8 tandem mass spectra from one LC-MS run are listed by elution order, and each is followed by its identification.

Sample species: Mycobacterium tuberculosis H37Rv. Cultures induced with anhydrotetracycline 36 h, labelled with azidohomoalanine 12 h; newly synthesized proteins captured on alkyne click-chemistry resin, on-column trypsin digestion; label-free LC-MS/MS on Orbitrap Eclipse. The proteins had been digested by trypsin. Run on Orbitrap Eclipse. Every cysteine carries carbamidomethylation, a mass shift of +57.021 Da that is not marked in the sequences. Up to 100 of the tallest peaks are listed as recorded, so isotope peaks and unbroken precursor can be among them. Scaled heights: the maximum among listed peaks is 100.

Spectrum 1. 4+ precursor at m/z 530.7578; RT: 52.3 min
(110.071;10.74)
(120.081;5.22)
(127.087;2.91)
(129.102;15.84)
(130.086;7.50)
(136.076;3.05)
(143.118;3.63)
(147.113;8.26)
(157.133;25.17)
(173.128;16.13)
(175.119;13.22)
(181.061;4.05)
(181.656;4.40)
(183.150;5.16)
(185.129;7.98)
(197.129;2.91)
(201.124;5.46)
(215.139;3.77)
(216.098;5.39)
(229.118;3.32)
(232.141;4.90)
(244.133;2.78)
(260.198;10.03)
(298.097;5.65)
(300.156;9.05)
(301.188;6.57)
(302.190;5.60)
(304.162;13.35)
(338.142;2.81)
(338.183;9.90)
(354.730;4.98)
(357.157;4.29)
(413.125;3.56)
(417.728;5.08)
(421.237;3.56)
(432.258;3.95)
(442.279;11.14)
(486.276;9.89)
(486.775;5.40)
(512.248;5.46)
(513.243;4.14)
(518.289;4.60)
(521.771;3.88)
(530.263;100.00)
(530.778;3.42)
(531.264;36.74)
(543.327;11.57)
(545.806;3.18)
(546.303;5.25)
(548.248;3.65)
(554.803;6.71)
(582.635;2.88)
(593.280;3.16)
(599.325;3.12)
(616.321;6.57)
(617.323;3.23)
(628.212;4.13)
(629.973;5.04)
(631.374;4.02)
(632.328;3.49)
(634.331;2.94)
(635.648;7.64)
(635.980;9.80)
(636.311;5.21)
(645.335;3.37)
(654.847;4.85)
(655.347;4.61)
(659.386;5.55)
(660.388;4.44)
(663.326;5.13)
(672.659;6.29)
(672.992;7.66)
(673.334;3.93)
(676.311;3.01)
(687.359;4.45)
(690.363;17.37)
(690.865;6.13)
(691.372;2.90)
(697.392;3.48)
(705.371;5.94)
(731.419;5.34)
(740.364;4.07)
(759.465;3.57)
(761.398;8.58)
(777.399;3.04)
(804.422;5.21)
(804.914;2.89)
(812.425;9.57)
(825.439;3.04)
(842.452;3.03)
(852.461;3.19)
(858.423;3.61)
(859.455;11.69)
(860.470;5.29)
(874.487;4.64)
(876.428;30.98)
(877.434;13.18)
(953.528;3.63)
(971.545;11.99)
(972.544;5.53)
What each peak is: 147.113 [y(1)], 260.198 [y(2)], 518.289 [y(4)], 631.374 [y(5)], 759.465 [y(6)], 874.487 [y(7)], 971.545 [y(8)], 486.276 [y(8)++], 554.803 [y(9)++], 654.847 [y(11)++], 690.363 [y(12)++], 804.422 [y(14)++], 635.648 [y(16)+++], 216.098 [b(2)], 628.212 [b(5)], 129.102 [y(1)-H2O], 130.086 [y(1)-NH3], 953.528 [y(8)-H2O], 545.806 [y(9)-H2O++], 413.125 [int(CHD)], 110.071 [Imm-H], 486.775 [y(8)++ 13C], 635.980 [y(16)+++ 13C], 636.311 [y(16)+++ 13C2], 655.347 [y(11)++ 13C], 690.865 [y(12)++ 13C], 691.372 [y(12)++ 13C2], 972.544 [y(8) 13C]
Top hit: SQCHDLAAEHPDKLEELK - 99%
Protein's organism: Mycobacterium tuberculosis | Neutral mass: 2119.002 Da
Looks chimeric with: AIDAM[Oxidation]TPIGR, 2+, precursor 530.78. Ions: 175.119 [y(1)], 185.129 [b(2)], 232.141 [y(2)], 300.156 [b(3)], 442.279 [y(4)], 543.327 [y(5)], 761.398 [y(7)], 876.428 [y(8)]

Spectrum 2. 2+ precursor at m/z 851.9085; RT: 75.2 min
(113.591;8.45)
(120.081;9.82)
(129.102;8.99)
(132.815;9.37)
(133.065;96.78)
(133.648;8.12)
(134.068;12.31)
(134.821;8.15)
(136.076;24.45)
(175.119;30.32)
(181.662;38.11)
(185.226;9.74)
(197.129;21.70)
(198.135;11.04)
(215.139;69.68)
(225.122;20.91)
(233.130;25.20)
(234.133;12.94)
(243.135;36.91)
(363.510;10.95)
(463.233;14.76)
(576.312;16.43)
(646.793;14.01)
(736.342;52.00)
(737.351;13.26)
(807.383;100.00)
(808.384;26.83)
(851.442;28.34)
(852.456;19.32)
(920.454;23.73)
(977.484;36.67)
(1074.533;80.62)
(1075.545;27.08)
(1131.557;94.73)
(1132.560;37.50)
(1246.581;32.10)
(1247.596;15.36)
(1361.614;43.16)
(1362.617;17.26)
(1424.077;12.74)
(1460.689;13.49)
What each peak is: 175.119 [y(1)], 463.233 [y(4)], 576.312 [y(5)], 736.342 [y(6)], 807.383 [y(7)], 920.454 [y(8)], 977.484 [y(9)], 1074.533 [y(10)], 1131.557 [y(11)], 1246.581 [y(12)], 1361.614 [y(13)], 1460.689 [y(14)], 243.135 [b(2)], 225.122 [b(2)-H2O], 215.139 [a(2)], 737.351 [y(6) 13C], 808.384 [y(7) 13C], 1075.545 [y(10) 13C], 1132.560 [y(11) 13C], 1362.617 [y(13) 13C]
Top hit: ELVDDGPGLACLNSSR - 99%
Protein's organism: Mycobacterium tuberculosis | Neutral mass: 1701.802 Da

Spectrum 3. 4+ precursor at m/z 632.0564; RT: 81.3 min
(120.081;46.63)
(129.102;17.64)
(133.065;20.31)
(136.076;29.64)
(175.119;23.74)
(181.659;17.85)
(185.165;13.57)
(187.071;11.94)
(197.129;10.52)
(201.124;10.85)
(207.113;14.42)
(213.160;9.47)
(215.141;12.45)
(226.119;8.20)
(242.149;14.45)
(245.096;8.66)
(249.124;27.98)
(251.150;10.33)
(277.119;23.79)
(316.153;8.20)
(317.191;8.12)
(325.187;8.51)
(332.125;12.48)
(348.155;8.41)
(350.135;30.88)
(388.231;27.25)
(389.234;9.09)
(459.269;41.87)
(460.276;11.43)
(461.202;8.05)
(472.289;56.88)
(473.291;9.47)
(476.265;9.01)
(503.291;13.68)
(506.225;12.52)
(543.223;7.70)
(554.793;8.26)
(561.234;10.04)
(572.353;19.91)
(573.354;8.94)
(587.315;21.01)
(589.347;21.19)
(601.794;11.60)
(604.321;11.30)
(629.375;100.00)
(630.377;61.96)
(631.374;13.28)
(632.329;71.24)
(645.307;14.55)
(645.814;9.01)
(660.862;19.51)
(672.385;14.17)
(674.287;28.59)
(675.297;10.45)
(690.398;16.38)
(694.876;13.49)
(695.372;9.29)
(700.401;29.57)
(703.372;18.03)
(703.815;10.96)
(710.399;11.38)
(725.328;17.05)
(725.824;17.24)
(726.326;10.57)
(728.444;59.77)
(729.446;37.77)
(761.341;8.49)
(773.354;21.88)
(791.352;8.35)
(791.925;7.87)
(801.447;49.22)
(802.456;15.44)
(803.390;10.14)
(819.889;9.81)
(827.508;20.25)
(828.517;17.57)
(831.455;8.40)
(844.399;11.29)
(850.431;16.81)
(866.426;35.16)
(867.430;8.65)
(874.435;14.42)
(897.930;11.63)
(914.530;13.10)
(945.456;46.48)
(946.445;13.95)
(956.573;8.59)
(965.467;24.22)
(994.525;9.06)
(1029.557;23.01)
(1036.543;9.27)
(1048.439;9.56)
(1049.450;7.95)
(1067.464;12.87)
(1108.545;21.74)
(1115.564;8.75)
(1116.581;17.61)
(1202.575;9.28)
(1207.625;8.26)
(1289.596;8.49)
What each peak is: 175.119 [y(1)], 674.287 [y(5)], 773.354 [y(6)], 844.399 [y(7)], 945.456 [y(8)], 1115.564 [y(10)], 1202.575 [y(11)], 601.794 [y(11)++], 1289.596 [y(12)], 645.307 [y(12)++], 725.328 [y(13)++], 251.150 [b(2)], 476.265 [b(5)], 589.347 [b(6)], 690.398 [b(7)], 672.385 [b(7)-H2O], 645.814 [y(12)++ 13C], 725.824 [y(13)++ 13C], 726.326 [y(13)++ 13C2]
Top hit: LHGPAITVDTACSSGLTAVHMACR - 99%
Protein's organism: Mycobacterium tuberculosis | Neutral mass: 2524.196 Da
Looks chimeric with: FEAGTPM[Oxidation]TSQVVGLAAAAR, 3+, precursor 631.66. Ions: 277.119 [b(2)], 317.191 [y(3)], 348.155 [b(3)], 388.231 [y(4)], 459.269 [y(5)], 506.225 [b(5)], 572.353 [y(6)], 629.375 [y(7)], 728.444 [y(8)], 827.508 [y(9)]

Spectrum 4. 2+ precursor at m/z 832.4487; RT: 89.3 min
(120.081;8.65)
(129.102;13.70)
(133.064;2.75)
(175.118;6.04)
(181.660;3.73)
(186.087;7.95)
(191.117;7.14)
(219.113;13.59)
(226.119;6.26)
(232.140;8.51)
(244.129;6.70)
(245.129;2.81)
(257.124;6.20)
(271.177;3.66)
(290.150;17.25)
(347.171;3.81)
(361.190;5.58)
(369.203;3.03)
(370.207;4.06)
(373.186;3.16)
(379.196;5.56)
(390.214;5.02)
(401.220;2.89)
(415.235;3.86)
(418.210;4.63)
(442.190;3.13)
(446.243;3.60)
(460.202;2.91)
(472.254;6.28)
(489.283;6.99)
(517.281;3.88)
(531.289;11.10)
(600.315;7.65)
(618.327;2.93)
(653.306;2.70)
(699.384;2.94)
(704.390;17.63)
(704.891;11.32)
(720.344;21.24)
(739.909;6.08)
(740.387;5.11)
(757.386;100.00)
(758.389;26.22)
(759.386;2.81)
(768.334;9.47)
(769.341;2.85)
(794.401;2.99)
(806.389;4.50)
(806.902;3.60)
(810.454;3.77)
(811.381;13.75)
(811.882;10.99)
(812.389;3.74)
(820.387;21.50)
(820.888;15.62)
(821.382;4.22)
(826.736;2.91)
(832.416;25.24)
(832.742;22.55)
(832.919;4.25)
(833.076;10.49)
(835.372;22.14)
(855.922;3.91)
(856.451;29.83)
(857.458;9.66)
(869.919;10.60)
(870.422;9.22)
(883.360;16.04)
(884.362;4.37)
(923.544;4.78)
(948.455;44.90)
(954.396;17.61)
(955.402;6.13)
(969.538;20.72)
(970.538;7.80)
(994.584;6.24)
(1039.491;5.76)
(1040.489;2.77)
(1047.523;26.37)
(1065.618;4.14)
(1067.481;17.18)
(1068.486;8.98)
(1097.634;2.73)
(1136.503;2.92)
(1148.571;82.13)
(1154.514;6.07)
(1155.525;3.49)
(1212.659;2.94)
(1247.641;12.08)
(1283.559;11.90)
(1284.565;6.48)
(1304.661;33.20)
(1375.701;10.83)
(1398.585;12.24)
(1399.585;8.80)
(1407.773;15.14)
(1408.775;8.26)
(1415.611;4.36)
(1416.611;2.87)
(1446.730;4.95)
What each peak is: 175.118 [y(1)], 232.140 [y(2)], 369.203 [y(3)], 810.454 [y(7)], 923.544 [y(8)], 994.584 [y(9)], 1065.618 [y(10)], 1407.773 [y(14)], 704.390 [y(14)++], 739.909 [y(15)++], 186.087 [b(2)], 257.124 [b(3)], 489.283 [y(9)-NH3++], 704.891 [y(14)++ 13C], 1408.775 [y(14) 13C]
Top hit: NAAPSGTAALQSLLHGR - 90%
Protein's organism: Mycobacterium tuberculosis | Neutral mass: 1662.883 Da
Looks chimeric with: FAAAGVTVIDNSSAWR, 2+, precursor 832.93. Ions: 219.113 [b(2)], 290.150 [b(3)], 361.190 [b(4)], 418.210 [b(5)], 517.281 [b(6)], 618.327 [b(7)], 720.344 [y(6)], 835.372 [y(7)], 948.455 [y(8)], 1047.523 [y(9)], 1148.571 [y(10)], 1247.641 [y(11)], 1304.661 [y(12)], 1375.701 [y(13)], 1446.730 [y(14)]

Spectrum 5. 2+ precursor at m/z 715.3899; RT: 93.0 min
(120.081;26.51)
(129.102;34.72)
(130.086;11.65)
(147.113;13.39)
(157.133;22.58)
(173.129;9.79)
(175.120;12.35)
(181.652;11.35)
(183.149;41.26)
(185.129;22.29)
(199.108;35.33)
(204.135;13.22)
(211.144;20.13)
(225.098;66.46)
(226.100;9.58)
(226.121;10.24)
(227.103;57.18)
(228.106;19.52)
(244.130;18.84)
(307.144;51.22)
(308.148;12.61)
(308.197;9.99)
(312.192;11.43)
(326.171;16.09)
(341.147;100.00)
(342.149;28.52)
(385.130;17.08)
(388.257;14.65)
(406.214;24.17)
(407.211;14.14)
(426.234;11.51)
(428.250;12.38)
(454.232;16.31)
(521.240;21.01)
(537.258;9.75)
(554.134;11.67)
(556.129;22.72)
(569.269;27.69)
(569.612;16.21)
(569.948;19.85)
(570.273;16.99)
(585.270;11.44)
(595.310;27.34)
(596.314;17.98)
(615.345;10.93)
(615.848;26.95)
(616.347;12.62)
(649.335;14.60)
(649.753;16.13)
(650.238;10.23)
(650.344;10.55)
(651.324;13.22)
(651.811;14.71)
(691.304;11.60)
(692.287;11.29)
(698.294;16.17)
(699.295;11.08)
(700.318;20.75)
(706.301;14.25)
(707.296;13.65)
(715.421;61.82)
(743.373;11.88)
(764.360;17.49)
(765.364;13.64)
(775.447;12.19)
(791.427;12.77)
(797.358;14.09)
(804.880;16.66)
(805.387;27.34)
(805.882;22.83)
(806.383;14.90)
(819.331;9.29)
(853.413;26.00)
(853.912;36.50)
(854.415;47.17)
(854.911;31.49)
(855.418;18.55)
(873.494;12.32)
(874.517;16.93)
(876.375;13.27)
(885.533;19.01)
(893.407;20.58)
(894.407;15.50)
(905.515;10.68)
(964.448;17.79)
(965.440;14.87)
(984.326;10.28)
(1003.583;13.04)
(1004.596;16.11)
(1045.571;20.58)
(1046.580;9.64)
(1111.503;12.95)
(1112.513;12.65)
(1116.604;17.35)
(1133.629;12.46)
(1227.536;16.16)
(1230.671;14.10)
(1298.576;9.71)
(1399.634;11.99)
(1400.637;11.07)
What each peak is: 147.113 [y(1)], 204.135 [y(2)], 388.257 [y(4)], 885.533 [y(9)], 1045.571 [y(10)], 1116.604 [y(11)], 185.129 [b(2)], 129.102 [y(1)-H2O], 130.086 [y(1)-NH3], 157.133 [a(2)], 1046.580 [y(10) 13C]
Top hit: LAEACGLDLVALGK - 90%
Protein's organism: Mycobacterium tuberculosis | Neutral mass: 1428.765 Da

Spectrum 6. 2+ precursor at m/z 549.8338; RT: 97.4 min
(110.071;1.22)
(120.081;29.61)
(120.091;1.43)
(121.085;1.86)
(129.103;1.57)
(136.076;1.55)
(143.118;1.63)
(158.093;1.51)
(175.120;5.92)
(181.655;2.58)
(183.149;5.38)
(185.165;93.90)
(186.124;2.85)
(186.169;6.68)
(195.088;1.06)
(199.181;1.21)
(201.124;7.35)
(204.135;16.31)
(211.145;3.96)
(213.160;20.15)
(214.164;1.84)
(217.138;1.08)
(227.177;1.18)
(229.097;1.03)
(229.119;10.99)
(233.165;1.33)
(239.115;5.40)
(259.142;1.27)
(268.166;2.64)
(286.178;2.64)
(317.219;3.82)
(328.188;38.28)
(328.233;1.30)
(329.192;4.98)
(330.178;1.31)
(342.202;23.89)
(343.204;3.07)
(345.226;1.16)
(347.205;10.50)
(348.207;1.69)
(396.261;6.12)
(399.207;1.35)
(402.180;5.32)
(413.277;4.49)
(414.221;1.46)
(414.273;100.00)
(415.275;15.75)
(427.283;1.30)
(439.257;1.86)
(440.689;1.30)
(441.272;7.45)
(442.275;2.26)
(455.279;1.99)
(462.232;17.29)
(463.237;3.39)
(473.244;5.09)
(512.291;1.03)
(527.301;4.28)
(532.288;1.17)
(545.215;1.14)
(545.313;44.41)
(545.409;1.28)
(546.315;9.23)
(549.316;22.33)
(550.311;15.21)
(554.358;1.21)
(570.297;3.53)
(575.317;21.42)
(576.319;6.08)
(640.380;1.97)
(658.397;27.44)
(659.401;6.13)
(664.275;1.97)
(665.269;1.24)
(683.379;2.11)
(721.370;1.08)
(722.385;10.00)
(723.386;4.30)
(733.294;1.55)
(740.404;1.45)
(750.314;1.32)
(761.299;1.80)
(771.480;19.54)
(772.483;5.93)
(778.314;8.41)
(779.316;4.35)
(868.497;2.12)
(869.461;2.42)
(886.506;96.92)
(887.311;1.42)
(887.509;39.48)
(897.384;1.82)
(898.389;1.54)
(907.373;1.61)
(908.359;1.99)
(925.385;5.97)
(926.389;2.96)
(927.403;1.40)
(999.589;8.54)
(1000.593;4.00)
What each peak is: 204.135 [y(2)], 317.219 [y(3)], 414.273 [y(4)], 545.313 [y(5)], 658.397 [y(6)], 771.480 [y(7)], 886.506 [y(8)], 999.589 [y(9)], 213.160 [b(2)], 328.188 [b(3)], 441.272 [b(4)], 554.358 [b(5)], 129.103 [y(1)-H2O], 186.124 [y(2)-H2O], 396.261 [y(4)-H2O], 868.497 [y(8)-H2O], 185.165 [a(2)], 413.277 [a(4)], 183.149 [int(PI-CO)], 199.181 [int(LI-CO)], 201.124 [int(ID-CO)], 211.145 [int(PI)], 227.177 [int(LI)], 229.119 [int(ID)], 268.166 [int(PIG)], 342.202 [int(IDL)], 399.207 [int(MPIG)], 473.244 [int(DLIM)], 186.169 [a(2) 13C], 214.164 [b(2) 13C], 329.192 [b(3) 13C], 343.204 [int(IDL) 13C], 415.275 [y(4) 13C], 442.275 [b(4) 13C], 546.315 [y(5) 13C], 659.401 [y(6) 13C], 772.483 [y(7) 13C], 887.509 [y(8) 13C], 1000.593 [y(9) 13C]
Top hit: VIDLIMPIGK - 99%
Protein's organism: Mycobacterium tuberculosis | Neutral mass: 1097.653 Da
Looks chimeric with: THYFDNFFLDATR, 3+, precursor 549.59. Ions: 175.120 [y(1)], 239.115 [b(2)], 347.205 [y(3)], 402.180 [b(3)], 462.232 [y(4)], 575.317 [y(5)], 664.275 [b(5)], 722.385 [y(6)], 778.314 [b(6)], 925.385 [b(7)]

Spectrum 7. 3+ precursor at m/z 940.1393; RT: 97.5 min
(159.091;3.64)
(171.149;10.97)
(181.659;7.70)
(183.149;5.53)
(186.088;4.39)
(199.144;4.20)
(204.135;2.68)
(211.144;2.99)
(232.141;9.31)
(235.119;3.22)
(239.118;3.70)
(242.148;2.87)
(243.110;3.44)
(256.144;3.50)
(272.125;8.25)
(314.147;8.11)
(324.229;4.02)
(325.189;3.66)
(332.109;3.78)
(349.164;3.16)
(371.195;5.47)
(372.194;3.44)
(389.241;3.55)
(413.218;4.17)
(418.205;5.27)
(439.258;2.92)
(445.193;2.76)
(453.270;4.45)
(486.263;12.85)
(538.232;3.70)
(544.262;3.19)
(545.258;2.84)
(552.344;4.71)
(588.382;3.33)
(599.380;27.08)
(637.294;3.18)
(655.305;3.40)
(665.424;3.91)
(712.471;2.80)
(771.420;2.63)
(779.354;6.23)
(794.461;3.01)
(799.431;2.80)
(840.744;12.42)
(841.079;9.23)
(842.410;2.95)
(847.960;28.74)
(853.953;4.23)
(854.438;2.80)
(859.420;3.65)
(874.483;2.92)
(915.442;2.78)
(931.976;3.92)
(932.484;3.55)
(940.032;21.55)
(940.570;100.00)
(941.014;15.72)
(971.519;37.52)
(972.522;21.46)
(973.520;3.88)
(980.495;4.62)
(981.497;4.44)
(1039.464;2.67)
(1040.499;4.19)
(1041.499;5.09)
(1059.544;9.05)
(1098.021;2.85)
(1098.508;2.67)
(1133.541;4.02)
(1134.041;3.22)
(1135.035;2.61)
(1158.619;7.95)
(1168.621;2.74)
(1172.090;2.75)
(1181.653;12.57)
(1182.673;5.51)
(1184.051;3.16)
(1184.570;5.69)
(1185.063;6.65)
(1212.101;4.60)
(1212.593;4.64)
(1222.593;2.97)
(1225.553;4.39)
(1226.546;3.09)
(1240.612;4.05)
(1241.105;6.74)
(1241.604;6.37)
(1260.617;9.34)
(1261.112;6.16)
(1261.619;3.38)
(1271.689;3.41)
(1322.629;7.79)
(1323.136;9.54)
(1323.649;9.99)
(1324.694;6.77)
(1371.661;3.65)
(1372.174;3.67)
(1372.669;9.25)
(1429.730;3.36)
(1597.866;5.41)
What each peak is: 204.135 [y(2)], 588.382 [y(6)], 971.519 [y(10)], 486.263 [y(10)++], 1181.653 [y(12)], 931.976 [y(18)++], 980.495 [y(19)++], 186.088 [b(3)], 314.147 [b(4)], 413.218 [b(5)], 859.420 [b(8)], 799.431 [y(8)-H2O], 854.438 [y(17)-H2O++], 915.442 [b(17)-H2O++], 243.110 [int(GGQ)], 349.164 [int(PHN)], 544.262 [int(WLM[Oxidation]P)], 159.091 [Imm-W], 932.484 [y(18)++ 13C], 972.522 [y(10) 13C], 973.520 [y(10) 13C2]
Top hit: AGGQVWLM[Oxidation]PHNPAFDPIPGNDATVLGK - 90%
Protein's organism: Mycobacterium tuberculosis | Neutral mass: 2817.396 Da

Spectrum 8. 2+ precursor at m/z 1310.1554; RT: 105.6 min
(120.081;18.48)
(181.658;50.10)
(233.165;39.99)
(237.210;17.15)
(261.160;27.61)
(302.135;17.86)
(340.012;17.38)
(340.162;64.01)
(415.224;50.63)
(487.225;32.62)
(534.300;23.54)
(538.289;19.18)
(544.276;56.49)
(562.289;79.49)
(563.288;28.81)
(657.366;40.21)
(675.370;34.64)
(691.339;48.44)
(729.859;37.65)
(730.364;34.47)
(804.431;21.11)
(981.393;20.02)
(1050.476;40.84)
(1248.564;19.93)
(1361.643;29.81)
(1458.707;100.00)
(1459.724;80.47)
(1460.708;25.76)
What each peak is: 1050.476 [y(9)], 1361.643 [y(12)], 1458.707 [y(13)], 729.859 [y(13)++], 261.160 [b(2)], 562.289 [b(5)], 675.370 [b(6)], 415.224 [y(4)-H2O], 544.276 [b(5)-H2O], 657.366 [b(6)-H2O], 804.431 [b(7)-H2O], 233.165 [a(2)], 302.135 [int(ATE)], 340.162 [int(PGGQ)], 538.289 [int(PPTIE)], 120.081 [Imm-F], 563.288 [b(5) 13C], 730.364 [y(13)++ 13C]
Top hit: FIATEIFPGGQPPTIEMVEEQSAK - 90%
Protein's organism: Mycobacterium tuberculosis | Neutral mass: 2618.296 Da